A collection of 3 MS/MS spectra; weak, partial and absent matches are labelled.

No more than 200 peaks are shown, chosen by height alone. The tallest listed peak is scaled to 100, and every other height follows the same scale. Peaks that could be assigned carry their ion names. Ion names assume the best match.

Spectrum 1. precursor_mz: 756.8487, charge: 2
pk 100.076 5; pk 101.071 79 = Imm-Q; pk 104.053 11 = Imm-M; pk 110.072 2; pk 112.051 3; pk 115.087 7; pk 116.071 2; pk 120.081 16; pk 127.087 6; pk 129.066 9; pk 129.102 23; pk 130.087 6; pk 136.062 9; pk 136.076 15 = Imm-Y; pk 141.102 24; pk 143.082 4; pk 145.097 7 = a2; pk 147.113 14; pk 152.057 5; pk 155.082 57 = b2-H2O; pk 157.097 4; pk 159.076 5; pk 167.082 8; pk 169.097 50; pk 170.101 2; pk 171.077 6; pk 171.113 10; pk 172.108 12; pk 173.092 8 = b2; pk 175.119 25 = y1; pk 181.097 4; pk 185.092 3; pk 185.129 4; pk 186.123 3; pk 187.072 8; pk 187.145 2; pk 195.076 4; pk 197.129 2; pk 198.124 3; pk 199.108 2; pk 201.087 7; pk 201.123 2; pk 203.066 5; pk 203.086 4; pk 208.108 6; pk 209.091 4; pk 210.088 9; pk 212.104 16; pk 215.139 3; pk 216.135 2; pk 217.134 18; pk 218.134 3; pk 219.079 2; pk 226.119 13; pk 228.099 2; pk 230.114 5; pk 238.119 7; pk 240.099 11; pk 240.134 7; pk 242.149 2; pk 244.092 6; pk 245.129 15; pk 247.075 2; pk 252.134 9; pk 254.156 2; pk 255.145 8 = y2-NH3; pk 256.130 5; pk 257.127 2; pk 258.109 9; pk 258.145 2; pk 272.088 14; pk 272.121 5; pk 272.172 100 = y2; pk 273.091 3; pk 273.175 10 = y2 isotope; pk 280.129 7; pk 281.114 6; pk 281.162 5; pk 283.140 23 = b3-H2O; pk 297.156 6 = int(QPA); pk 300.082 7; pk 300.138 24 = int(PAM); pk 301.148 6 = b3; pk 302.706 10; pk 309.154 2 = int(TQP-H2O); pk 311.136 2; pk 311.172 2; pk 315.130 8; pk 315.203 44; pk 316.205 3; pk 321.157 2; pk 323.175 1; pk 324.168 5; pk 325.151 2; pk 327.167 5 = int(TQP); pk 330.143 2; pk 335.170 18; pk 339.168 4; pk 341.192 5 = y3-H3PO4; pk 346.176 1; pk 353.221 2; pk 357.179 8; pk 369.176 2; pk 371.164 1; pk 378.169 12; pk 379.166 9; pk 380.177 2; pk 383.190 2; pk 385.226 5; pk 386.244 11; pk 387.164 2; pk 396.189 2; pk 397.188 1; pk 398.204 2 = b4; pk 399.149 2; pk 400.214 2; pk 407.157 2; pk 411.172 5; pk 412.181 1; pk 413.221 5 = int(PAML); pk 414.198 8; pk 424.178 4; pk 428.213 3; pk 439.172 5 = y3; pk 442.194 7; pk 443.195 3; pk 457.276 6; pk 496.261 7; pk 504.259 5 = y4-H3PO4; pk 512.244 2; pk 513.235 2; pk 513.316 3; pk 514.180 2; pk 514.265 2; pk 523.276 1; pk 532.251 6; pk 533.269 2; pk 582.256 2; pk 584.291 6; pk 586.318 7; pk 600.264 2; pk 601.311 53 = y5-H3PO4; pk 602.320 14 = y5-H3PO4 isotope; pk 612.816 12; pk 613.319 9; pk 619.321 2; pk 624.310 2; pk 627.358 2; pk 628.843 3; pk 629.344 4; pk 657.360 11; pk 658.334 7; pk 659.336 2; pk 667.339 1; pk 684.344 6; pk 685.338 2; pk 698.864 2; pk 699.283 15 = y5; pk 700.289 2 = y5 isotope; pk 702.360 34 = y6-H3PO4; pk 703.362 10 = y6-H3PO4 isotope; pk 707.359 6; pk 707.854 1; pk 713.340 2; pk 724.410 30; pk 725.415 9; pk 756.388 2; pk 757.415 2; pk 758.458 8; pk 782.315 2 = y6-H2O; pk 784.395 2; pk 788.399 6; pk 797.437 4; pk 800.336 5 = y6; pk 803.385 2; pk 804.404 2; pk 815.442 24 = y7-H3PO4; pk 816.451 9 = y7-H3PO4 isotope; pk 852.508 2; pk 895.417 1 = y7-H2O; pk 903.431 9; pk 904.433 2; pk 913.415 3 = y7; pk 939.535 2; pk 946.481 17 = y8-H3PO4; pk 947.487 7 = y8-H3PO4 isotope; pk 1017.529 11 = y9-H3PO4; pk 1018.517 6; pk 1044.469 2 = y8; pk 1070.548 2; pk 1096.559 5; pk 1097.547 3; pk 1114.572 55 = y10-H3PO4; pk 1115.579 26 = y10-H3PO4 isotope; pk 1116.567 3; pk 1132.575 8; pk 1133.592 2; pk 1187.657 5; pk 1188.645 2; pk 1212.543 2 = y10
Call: ATQPAMLTPYS[+79.9663]PR [0.99]
Chemical formula: C63H102N17O22PS
Matched intensity: 43%
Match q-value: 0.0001
Protein's organism: Neurospora crassa
Stretches of unproven order: A1-T2, P9-Y10

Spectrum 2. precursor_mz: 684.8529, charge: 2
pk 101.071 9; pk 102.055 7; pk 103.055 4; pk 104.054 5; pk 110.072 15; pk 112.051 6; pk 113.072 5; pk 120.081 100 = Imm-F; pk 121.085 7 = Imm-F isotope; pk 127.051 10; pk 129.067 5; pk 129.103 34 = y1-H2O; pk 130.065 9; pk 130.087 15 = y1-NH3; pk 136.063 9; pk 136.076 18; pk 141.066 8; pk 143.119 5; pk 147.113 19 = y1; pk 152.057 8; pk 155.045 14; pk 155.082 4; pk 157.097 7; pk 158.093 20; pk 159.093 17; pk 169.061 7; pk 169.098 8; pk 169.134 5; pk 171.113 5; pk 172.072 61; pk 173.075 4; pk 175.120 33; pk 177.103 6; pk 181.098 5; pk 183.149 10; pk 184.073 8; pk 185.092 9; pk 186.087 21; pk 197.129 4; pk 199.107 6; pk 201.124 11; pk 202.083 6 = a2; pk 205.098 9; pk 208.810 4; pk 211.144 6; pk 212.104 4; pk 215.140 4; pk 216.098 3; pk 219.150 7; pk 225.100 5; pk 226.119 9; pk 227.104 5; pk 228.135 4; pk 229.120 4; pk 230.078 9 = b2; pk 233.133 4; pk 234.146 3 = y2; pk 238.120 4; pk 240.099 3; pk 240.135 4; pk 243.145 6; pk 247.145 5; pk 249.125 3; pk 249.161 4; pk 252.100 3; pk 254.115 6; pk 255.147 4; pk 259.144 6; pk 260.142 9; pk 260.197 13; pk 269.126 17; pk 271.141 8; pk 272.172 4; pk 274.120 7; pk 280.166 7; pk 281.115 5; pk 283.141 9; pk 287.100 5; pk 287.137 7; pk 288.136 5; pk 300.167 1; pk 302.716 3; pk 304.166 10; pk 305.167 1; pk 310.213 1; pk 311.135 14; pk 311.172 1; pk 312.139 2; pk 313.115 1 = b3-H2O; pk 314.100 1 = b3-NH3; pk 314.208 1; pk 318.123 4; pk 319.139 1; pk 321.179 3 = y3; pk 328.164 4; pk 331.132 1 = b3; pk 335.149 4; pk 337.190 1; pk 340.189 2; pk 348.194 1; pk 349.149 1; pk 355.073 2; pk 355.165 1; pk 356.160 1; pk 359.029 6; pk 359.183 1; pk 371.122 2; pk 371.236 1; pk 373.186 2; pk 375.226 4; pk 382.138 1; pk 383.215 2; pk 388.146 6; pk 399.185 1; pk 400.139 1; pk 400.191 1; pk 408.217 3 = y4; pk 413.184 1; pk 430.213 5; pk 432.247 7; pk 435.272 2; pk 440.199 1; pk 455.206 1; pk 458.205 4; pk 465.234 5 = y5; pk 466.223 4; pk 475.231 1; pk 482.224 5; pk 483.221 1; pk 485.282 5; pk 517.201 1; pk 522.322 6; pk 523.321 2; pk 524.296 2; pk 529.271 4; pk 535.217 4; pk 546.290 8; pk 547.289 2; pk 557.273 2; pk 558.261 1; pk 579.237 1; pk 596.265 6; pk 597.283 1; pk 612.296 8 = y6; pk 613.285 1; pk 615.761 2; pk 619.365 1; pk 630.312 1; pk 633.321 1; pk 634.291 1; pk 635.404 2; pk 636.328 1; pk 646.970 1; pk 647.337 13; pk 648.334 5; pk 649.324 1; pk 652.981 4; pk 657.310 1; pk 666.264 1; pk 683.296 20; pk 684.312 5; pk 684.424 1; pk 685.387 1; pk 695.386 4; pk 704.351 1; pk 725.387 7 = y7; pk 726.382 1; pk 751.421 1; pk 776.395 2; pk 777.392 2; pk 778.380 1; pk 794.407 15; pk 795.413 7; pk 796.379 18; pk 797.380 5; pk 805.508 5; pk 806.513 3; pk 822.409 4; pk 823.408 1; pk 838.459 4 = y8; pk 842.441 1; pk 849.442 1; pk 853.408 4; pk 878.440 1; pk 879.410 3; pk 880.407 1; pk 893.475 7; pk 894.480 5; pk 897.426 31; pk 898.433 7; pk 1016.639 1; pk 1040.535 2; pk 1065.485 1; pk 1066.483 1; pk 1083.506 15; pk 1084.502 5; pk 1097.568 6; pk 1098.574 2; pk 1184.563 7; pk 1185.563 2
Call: NDTSLILFGSSSK [0.90]
Chemical formula: C59H97N15O22
Matched intensity: 18%
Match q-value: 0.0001
Protein's organism: Neurospora crassa
Stretches of unproven order: N1-D2, S4-L5
Probable second peptide in the scan: GNVGFVFTNGDLK, charge 2, m/z 684.35; its peaks: 172.072 (b2); 260.197 (y2); 271.141 (b3); 328.164 (b4); 375.226 (y3); 432.247 (y4); 475.231 (b5); 546.290 (y5); 647.337 (y6); 794.407 (y7); 893.475 (y8); 1097.568 (y10)

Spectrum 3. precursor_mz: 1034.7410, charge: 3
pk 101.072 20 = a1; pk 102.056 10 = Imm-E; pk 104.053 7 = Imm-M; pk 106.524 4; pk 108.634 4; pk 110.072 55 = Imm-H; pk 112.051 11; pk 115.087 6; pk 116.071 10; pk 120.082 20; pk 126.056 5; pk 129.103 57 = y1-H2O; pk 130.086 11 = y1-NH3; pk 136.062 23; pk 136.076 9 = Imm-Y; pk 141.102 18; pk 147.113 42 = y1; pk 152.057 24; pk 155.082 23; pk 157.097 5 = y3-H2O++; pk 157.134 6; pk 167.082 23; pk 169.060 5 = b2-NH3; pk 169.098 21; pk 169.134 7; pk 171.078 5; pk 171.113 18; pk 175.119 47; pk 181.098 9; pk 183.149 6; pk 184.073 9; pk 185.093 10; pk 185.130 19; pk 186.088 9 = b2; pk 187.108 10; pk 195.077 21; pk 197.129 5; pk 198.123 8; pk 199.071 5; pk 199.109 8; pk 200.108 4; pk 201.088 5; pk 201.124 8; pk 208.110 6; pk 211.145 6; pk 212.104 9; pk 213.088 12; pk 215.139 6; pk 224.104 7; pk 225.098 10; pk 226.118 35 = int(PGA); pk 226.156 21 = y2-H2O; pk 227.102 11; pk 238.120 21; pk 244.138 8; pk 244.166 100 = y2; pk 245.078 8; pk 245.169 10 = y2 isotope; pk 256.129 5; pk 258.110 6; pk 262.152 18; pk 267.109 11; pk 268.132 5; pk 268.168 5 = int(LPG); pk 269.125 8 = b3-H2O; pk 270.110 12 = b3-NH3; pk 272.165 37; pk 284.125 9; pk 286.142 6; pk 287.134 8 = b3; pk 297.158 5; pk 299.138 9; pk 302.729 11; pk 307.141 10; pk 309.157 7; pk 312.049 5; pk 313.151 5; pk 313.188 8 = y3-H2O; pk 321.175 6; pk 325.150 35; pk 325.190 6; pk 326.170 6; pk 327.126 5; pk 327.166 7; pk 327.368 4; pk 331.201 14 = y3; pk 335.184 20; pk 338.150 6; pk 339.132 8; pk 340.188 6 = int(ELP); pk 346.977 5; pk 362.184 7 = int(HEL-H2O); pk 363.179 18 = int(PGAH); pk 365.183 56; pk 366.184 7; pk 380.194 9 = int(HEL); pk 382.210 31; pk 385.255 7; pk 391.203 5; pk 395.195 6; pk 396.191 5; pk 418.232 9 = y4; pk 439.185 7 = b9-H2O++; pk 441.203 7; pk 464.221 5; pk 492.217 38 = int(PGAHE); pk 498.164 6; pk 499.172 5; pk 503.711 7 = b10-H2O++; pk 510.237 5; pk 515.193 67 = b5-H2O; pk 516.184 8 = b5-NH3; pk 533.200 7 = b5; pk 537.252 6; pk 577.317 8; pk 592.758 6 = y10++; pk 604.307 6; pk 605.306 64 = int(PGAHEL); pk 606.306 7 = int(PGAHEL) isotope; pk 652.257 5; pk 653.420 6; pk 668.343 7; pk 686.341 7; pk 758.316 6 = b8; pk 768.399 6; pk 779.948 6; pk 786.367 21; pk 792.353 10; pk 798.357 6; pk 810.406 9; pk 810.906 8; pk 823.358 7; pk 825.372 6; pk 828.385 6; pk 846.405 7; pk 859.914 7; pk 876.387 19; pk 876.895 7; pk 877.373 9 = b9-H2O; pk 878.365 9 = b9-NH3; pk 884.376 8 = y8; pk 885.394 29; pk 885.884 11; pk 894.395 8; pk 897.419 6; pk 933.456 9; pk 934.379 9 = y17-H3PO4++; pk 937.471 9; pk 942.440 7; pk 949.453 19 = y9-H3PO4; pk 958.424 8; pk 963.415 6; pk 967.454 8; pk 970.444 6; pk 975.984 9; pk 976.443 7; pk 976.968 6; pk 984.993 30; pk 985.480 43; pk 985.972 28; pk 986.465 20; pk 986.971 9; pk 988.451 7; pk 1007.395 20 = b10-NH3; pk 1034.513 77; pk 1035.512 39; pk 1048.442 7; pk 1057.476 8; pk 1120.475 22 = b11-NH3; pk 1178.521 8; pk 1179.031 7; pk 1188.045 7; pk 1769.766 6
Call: QGTMDPGAHELPGS[+79.9663]DTEDHYS[+79.9663]DAISSPK [0.45] / QGTMDPGAHELPGSDT[+79.9663]EDHYS[+79.9663]DAISSPK [0.30] / QGTMDPGAHELPGSDTEDHY[+79.9663]S[+79.9663]DAISSPK [0.05]

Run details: The sample is from Neurospora crassa. Protease: trypsin. MS/MS acquired on Q Exactive.